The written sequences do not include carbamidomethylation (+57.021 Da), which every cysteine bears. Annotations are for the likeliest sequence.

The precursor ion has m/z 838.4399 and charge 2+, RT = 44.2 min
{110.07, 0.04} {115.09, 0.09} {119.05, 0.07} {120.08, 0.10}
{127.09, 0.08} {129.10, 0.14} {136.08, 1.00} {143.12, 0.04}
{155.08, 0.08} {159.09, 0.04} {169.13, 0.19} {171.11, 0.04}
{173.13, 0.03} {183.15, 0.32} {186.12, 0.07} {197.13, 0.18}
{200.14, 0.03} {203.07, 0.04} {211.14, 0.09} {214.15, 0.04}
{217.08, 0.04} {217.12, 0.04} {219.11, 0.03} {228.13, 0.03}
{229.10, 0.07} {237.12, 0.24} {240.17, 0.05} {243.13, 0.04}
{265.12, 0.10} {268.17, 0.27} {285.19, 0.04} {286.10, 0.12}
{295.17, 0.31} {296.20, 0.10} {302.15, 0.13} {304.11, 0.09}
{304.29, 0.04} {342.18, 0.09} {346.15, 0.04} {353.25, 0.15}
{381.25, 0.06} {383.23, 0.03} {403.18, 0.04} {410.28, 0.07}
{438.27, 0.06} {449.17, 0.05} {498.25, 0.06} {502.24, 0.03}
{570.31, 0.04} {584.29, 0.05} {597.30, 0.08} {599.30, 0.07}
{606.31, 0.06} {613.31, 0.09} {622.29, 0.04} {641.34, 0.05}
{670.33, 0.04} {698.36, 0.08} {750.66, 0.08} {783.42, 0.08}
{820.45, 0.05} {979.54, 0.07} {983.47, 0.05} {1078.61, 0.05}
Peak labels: 136.08 immonium Y | 143.12 a2 | 171.11 b2 | 240.17 a3 | 268.17 b3 | 286.10 internal SDT-H2O | 295.17 y2 | 296.20 internal PVV | 304.11 internal SDT | 346.15 internal CGK | 353.25 a4 | 381.25 b4 | 383.23 internal PVVS | 403.18 internal GCGK | 410.28 a5 | 438.27 b5 | 498.25 internal PVVSD | 613.31 internal PLGCGK | 783.42 b8 | 979.54 b10 | 1078.61 b11
Proposed sequence: LGPLGCGKPVVSDTYL
P(correct): 99%
Lower-ranked matches: nothing close
Explained intensity: 46%; Cleavages seen: 8 of 15; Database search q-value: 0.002; Cleavage: one end was not made by the enzyme; Residues whose order the peaks leave open: L1-G2, C6-K8, P9-V10, S12-T14, Y15-L16

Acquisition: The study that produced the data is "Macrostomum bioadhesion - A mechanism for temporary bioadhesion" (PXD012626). Sample: Macrostomum lignano. Experimental condition: strain: DV1. The protein sample was treated with trypsin for digestion. Fragmentation: HCD; instrument: Q Exactive.